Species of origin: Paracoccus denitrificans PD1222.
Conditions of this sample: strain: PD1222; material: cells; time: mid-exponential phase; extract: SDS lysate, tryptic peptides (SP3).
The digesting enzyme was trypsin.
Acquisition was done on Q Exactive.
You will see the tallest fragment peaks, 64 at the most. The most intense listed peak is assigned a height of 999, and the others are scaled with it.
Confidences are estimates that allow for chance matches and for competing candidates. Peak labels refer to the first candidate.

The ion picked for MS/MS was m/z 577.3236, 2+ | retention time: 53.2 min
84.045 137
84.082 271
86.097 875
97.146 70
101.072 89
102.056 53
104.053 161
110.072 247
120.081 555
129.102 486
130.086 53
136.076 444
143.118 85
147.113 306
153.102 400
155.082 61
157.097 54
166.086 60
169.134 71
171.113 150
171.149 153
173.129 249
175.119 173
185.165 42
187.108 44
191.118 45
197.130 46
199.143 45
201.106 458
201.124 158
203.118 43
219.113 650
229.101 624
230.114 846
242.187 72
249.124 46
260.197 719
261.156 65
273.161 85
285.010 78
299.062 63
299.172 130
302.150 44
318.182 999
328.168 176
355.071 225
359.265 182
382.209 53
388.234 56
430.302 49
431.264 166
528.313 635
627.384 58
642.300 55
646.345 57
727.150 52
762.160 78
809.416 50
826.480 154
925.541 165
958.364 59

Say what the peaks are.
147.113 is y1+ +K | 261.156 is y2+ +N | 431.264 is y4+ +GL | 528.313 is y5+ +P | 627.384 is y6+ +V | 826.480 is y8+ +AQ | 925.541 is y9+ +V | 229.101 is b2+ +PM | 328.168 is b3+ +V | 129.102 is y1-H2O+ | 130.086 is y1-NH3+ | 201.106 is a2+ | 299.172 is internal VAQ | 382.209 is internal QVPG | 84.045 is Imm-Q-NH3 | 84.082 is Imm-K-NH3 | 86.097 is Imm-L/I | 101.072 is Imm-Q | 104.053 is Imm-M

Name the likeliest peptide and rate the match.
PMVAQVPGLNK - 99%

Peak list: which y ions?
y1, y2, y4, y5, y6, y8 and y9.

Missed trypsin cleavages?
Missed sites: 0.

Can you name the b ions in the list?
b2 and b3.